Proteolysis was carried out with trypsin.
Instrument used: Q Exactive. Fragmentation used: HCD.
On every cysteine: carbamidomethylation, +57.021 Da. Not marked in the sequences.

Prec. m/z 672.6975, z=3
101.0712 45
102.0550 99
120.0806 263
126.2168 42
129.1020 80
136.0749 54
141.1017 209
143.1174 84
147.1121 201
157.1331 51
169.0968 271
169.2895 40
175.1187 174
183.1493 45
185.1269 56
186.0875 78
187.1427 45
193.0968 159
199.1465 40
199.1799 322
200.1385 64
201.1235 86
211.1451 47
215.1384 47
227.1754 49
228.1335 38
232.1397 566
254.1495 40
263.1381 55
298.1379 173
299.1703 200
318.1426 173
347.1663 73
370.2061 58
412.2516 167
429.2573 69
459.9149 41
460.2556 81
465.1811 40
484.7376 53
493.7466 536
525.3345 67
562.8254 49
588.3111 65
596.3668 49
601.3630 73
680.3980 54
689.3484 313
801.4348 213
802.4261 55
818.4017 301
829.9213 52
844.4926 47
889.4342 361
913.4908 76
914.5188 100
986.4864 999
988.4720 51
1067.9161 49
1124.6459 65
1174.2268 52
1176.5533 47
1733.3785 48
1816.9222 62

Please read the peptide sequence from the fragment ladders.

For the precursor at m/z 672.6975 in charge state 3+, the neutral mass is 2015.071 Da.

y series from the C-terminal end, starting value H2O + H+ (19.018):
y1 175.1187: +156.1009 = R
y2 232.1397: +57.0210 = G
y3 347.1663: +115.0266 = D
y4 460.2556: +113.0893 = L/I
y5 588.3111: +128.0555 = Q
y6 689.3484: +101.0373 = T
y7 818.4017: +129.0533 = E
y8 889.4342: +71.0325 = A
y9 986.4864: +97.0522 = P
Going from the last y ion to the whole peptide (MH+): 1029.59 = a gap, left open

b series read N-terminus first; origin at a proton (1.007):
b2 227.1754: +226.1681 = perhaps L/I + L/I
b4 412.2516: +185.0762 = a gap consistent with A + N, or G + Q
b5 525.3345: +113.0829 = L/I
b6 596.3668: +71.0323 = A
b8 844.4926: +248.1258 = a gap consistent with F + T

Between the cleavages of b 844.4926 and y 986.4864, by the precursor mass: 186.11 = a gap consistent with S + V

These steps get as far as <226.1681><185.0762>LA<248.1258><186.11>PAETQLDGR, leaving the gaps open. Each L may be isoleucine.

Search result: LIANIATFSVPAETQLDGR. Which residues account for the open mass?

226.1681: LI, 226.168 by calculation
185.0762: AN, 185.080 by calculation
248.1258: TF, 248.116 by calculation
186.11: SV, 186.100 by calculation
Calculated mass 2015.069 Da; observed 2015.071 Da.

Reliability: 0.99
Explained peaks: Q immonium = 101.0712 | E immonium = 102.0550 | F immonium = 120.0806 | int. PA-CO = 141.1017 | int. IA-CO = 157.1331 | int. PA = 169.0968 | y1 = 175.1187 | int. IA = 185.1269 | int. AN = 186.0875 | a2 = 199.1799 | int. NI-CO = 200.1385 | b2 = 227.1754 | int. NI = 228.1335 | y2 = 232.1397 | int. PAE = 298.1379 | int. IAN = 299.1703 | y3 = 347.1663 | int. ANIA = 370.2061 | b4 = 412.2516 | y4 = 460.2556 | y9-H2O²⁺ = 484.7376 | y9²⁺ = 493.7466 | b5 = 525.3345 | y5 = 588.3111 | b6 = 596.3668 | b7-NH3 = 680.3980 | y6 = 689.3484 | y7 = 818.4017 | b8 = 844.4926 | y8 = 889.4342 | y9 = 986.4864